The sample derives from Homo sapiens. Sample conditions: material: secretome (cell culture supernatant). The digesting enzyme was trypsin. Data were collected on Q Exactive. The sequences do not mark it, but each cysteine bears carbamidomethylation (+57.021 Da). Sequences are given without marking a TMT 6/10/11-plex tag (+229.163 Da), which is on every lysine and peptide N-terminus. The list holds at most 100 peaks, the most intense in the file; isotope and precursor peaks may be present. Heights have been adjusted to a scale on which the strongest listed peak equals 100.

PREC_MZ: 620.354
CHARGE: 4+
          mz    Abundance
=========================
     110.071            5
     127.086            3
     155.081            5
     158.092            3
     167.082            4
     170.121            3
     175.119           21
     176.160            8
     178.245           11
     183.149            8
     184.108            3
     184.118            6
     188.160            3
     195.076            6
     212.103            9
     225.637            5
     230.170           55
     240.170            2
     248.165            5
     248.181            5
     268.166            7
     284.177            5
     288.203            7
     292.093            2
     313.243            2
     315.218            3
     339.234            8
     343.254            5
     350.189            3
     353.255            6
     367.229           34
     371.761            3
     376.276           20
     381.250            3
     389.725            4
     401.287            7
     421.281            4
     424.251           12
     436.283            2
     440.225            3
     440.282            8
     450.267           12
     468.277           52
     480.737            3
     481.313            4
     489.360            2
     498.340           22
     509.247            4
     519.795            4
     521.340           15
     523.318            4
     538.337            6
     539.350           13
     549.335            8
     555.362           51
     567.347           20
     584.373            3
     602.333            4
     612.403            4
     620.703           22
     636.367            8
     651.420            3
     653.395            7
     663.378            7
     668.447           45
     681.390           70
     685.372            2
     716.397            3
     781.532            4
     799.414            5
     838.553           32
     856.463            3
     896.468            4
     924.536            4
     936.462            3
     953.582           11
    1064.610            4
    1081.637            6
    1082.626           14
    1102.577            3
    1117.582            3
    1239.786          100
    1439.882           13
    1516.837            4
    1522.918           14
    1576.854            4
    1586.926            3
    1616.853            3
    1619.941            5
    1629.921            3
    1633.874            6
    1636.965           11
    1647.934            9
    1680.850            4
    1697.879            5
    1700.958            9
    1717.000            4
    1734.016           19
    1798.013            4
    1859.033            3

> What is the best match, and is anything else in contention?
HTVNPNM[+15.9949]KEDGILGPIIR
Chance of being right: 99%

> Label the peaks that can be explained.
681.39  b4
230.17  tag ion
468.28  b2
555.36  y5
668.45  y6
367.23  b1
838.55  y8
498.34  y4
175.12  y1
567.35  b3
1734.02  y14-CH4SO
1522.92  y12-CH4SO
1082.63  y10
539.35  a3
1439.88  y11
450.27  b2-H2O
1636.97  y13-CH4SO
953.58  y9
212.10  internal NP
1700.96  y13
440.28  a2
339.23  a1
549.34  b3-H2O
401.29  y3
653.40  a4
268.17  internal LGP
663.38  b4-H2O
288.20  y2
538.34  y5-NH3
1633.87  b11-CH4SO
184.12  b1++
225.64  b2-H2O++
110.07  imm. H
155.08  internal GP
1697.88  b11
284.18  b3++
602.33  internal KED
1576.85  b10-CH4SO
389.73  b5++
781.53  y7
1798.01  y14
481.31  y4-NH3
1680.85  b11-NH3
1064.61  y10-H2O
716.40  internal PNM[+15.9949]K
127.09  internal GP-CO
184.11  internal NP-CO
158.09  y1-NH3
651.42  y6-NH3
1586.93  y12
381.25  internal ILGP

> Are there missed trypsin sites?
1 altogether: after K8.

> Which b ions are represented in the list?
b1, b2, b3, b4, b5 and b11.